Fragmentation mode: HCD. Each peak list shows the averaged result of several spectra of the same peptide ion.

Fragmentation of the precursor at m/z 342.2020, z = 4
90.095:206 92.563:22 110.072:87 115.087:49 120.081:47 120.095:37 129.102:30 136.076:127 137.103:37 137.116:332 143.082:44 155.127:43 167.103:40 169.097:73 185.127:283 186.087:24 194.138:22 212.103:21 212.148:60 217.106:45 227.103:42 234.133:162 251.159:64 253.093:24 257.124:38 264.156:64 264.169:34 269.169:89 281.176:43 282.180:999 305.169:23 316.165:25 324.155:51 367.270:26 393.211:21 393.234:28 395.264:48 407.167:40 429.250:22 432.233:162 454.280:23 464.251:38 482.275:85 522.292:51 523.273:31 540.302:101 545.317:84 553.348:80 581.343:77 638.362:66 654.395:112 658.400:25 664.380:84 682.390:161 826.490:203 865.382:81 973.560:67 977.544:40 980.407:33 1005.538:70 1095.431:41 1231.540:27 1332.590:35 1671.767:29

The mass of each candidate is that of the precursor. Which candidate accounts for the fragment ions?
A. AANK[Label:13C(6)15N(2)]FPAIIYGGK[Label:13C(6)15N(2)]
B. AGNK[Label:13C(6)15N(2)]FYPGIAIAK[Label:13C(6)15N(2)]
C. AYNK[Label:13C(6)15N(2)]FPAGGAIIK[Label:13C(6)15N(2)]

AANK[Label:13C(6)15N(2)]FPAIIYGGK[Label:13C(6)15N(2)] (A).

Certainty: 0.99
Fragment matches: 282.180 = int. PAI; 137.116 = y1-H2O; 826.490 = y8; 432.233 = y4; 136.076 = immonium Y; 540.302 = b5; 269.169 = y3; 545.317 = y5; 973.560 = y9; 251.159 = y3-H2O; 212.148 = y2; 522.292 = b5-H2O; 115.087 = a2; 395.264 = int. PAII; 120.081 = immonium F; 143.082 = b2; 155.127 = y1; 257.124 = b3; 523.273 = b5-NH3; 393.234 = b4; 316.165 = int. FPA; 658.400 = y6; 194.138 = y2-H2O; 429.250 = int. FPAI